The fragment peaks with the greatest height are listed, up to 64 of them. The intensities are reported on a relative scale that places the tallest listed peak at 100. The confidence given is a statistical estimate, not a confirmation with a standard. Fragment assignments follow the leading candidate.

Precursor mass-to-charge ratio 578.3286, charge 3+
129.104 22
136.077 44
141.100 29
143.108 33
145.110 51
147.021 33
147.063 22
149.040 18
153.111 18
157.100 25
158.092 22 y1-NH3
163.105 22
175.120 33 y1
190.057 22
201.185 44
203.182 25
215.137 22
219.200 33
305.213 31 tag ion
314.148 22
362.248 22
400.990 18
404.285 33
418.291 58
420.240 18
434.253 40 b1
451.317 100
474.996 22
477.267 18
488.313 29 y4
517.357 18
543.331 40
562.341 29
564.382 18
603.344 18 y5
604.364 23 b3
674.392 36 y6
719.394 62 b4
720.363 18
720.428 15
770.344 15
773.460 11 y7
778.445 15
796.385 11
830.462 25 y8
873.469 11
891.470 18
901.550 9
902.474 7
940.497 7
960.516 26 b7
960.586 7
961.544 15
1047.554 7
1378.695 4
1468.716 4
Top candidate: (itraq8)-EIGDIAGVADVTIR
ID confidence: firm
Modified residues: an iTRAQ 8-plex tag on the N-terminus
Chemical formula: C68[13C]7H129N20[15N]O25
Theoretical neutral mass: 1731.9674 Da
Intensity explained: 26%
Backbone bonds with an ion: 9 of 13
Species: Homo sapiens
Residues whose order the peaks leave open: I2-G3, I5-A6, V11-I13

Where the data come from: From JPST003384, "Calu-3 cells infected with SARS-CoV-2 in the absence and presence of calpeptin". The sample under study is from Homo sapiens. The study examines how the proteome of the human lung adenocarcinoma cell line Calu-3 changes on SARS-CoV-2 infection. Infection was done with and without calpeptin, a cysteine protease inhibitor that acts on the viral protease Mpro and on host cathepsin L and calpain. Each sample was fractionated, apparently by cation exchange, and the fractions were analysed by LC-MS/MS. Proteins were cut into peptides with trypsin. Instrument for these spectra: TripleTOF 5600.